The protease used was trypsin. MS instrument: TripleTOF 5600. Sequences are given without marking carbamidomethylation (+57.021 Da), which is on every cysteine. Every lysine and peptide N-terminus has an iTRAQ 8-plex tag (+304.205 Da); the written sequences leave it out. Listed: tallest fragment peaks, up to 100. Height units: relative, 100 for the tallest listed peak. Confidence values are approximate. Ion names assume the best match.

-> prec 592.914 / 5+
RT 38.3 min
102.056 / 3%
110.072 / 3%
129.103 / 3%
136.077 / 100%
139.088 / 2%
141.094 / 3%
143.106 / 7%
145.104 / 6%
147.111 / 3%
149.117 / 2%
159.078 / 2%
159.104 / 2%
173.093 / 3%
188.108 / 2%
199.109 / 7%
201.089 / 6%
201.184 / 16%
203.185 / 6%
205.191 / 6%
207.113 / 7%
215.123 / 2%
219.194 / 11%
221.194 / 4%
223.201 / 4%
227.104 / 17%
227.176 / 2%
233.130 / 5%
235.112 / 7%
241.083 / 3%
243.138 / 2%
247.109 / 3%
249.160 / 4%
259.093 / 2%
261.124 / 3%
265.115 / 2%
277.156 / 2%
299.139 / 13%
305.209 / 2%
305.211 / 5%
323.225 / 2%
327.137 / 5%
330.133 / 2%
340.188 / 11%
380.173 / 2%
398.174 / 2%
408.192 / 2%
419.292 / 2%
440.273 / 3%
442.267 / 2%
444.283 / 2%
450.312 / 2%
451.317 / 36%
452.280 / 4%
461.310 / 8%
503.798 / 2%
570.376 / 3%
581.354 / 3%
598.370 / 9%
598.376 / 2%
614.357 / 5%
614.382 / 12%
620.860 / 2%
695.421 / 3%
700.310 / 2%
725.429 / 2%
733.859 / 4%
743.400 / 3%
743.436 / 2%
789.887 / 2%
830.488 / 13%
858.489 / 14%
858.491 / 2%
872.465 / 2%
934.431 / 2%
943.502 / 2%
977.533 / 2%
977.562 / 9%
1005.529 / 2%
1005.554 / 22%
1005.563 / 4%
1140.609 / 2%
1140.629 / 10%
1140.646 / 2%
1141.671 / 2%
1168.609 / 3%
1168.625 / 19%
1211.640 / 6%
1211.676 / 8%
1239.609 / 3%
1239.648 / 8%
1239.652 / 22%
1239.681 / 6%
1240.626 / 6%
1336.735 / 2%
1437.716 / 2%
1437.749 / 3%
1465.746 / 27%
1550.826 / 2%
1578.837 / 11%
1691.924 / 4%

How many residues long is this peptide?
The peptide has 18 residues.

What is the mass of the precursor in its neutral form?
Result 2959.534 Da; calc: (m/z − 1.00728) × 5.

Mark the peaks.
immonium E at 102.056 | immonium H at 110.072 | immonium Y at 136.077 | PE-28 internal at 199.109 | PE internal at 227.104 | LL internal at 227.176 | EE-18 internal at 241.083 | LY-28 internal at 249.160 | EE internal at 259.093 | PY internal at 261.124 | LY internal at 277.156 | whole tag at 305.211 | PEL internal at 340.188 | PYF internal at 408.192 | y1 at 451.317 | b1 at 461.310 | a2 at 570.376 | b2 at 598.370 | y2 at 614.382 | b3 at 695.421 | a4 at 830.488 | b4 at 858.489 | y4 at 872.465 | y5 at 943.502 | a5 at 977.562 | b5 at 1005.554 | a6 at 1140.629 | b6 at 1168.625 | b7 at 1239.652 | a9 at 1437.749 | b9 at 1465.746 | b10 at 1578.837 | b11 at 1691.924

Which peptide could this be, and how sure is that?
RHPYFYAPELLYYAEEYK 99%

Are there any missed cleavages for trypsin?
1 left uncut: after R1.

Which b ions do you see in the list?
b1, b2, b3, b4, b5, b6, b7, b9, b10 and b11.

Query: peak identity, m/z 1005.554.
m/z 1005.554 = b5; the first 5 residues (RHPYF), charge 1+.